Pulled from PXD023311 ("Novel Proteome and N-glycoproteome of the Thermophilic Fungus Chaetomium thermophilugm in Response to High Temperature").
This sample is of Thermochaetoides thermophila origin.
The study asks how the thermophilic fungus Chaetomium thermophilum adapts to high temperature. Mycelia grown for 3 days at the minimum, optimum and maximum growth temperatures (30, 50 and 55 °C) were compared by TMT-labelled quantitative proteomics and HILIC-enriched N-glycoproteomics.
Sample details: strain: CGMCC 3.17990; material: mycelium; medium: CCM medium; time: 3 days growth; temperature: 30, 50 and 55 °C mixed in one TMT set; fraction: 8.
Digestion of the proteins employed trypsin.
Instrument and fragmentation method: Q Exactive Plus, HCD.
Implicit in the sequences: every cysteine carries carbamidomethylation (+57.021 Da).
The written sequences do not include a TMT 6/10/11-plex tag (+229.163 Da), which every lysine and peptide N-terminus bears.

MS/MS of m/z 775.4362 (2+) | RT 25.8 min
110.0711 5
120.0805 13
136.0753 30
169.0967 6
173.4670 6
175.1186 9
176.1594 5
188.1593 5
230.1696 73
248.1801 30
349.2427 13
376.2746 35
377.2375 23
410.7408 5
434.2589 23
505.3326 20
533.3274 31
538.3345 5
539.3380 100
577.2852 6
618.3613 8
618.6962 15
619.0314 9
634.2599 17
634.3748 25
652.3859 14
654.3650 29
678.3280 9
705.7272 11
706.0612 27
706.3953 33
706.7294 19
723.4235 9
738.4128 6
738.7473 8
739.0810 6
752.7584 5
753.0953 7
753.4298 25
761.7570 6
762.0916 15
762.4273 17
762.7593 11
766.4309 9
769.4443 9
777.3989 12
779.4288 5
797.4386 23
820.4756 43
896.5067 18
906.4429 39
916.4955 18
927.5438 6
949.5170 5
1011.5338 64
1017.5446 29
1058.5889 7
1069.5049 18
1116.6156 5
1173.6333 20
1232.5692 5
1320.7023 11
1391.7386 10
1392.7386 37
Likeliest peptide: FGVTYVDYK, probability 0.99
PTMs: only the fixed ones
Elemental formula: C69[13C]8H114N12[15N]2O19
Theoretical neutral mass: 1548.8594 Da
Precursor mass error: -1.0 ppm
Measured neutral mass: 1548.858 Da
Stretches of unproven order: none
Ion assignments:
m/z 120.0805: F immonium
m/z 136.0753: Y immonium
m/z 230.1696: cleaved tag
m/z 349.2427: a1
m/z 376.2746: y1
m/z 377.2375: b1
m/z 434.2589: b2
m/z 505.3326: a3
m/z 533.3274: b3
m/z 539.3380: y2
m/z 634.3748: b4
m/z 654.3650: y3
m/z 753.4298: y4
m/z 766.4309: p-H2O++
m/z 769.4443: a5
m/z 779.4288: b5-H2O
m/z 797.4386: b5
m/z 896.5067: b6
m/z 916.4955: y5
m/z 1011.5338: b7
m/z 1017.5446: y6
m/z 1116.6156: y7
m/z 1173.6333: y8